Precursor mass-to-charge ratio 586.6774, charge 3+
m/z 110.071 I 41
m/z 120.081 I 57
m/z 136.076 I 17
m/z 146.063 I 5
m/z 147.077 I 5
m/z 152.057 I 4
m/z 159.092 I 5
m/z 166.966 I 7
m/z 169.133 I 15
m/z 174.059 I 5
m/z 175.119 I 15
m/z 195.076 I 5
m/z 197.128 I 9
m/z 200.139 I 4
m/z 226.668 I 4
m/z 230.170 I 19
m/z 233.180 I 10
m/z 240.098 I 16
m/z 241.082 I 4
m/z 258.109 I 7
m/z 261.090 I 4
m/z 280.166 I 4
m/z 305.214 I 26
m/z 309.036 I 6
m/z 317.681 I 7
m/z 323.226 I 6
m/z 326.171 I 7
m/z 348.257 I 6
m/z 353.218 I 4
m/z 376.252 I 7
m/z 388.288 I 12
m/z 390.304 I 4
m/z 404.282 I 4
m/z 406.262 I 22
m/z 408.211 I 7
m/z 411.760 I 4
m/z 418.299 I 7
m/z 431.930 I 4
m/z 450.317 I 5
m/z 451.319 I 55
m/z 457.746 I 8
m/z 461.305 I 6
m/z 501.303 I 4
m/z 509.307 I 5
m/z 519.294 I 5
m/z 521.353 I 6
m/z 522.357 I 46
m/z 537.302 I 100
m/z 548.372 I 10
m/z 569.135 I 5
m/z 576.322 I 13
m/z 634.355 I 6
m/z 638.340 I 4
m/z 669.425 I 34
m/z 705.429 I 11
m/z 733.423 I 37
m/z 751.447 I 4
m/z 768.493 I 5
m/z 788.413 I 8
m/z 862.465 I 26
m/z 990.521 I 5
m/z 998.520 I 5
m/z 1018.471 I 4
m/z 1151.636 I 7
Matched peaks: 451.319 [y1]; 522.357 [y2]; 669.425 [y3]; 768.493 [y4]; 406.262 [b1]; 537.302 [b2]; 634.355 [b3]; 733.423 [b4]; 862.465 [b5]; 990.521 [b6]; 519.294 [b2-H2O]; 509.307 [a2]; 705.429 [a4]; 169.133 [int(PV-CO)]; 197.128 [int(PV)]; 240.098 [int(EQ-H2O)]; 258.109 [int(EQ)]; 326.171 [int(PVE)]; 120.081 [Imm-F]; 305.214 [intact tag]
Top candidate: [TMTpro]-TMPVEQVFAK[TMTpro] (very high)
Calculated monoisotopic mass: 1757.0043 Da | Mass error: +3.5 ppm | Cleavages seen: 9 of 9 | From protein: Receptor-type tyrosine-protein phosphatase F (PTPRF, P10586) | Protein positions: 1007-1016 | Species: Homo sapiens | Measured neutral mass: 1757.010 Da

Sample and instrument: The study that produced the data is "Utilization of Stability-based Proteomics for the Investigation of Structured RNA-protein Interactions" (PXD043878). Derived from Homo sapiens. Digestion: trypsin. Acquisition: HCD on Orbitrap Exploris 480.